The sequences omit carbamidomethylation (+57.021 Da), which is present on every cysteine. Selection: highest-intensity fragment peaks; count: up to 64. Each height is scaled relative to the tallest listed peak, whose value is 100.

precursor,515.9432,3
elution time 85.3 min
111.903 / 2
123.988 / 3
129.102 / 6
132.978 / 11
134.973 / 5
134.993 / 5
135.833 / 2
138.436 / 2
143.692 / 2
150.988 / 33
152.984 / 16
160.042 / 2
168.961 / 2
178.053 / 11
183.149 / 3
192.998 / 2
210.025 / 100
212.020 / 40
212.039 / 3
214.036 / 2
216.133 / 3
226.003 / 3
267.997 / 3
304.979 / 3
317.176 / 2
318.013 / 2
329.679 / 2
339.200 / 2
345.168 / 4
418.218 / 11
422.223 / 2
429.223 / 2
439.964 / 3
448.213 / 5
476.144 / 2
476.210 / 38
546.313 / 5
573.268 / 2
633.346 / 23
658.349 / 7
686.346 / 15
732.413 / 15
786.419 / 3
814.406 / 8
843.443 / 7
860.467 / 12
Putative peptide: RMGMPIQVSKGWR
Reliability: firm
Other candidates: none in contention
Formula: C67H112N22O16S2
Calculated mass: 1544.8068 Da
Mass error: +0.6 ppm
Backbone bonds with an ion: 8 of 12
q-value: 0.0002
Stretches of unproven order: R1-G3, G11-R13
Marked peaks: 418.218 y3, 546.313 y4, 633.346 y5, 317.176 y5²⁺, 732.413 y6, 860.467 y7, 345.168 b3, 476.210 b4, 573.268 b5, 686.346 b6, 814.406 b7, 843.443 y7-NH3, 422.223 y7-NH3²⁺, 448.213 a4, 658.349 a6, 339.200 internal PIQ

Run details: The study's record names Leishmania tarentolae and Trypanosoma cruzi cruzi. For digestion, trypsin was used. Spectra were acquired on Q Exactive.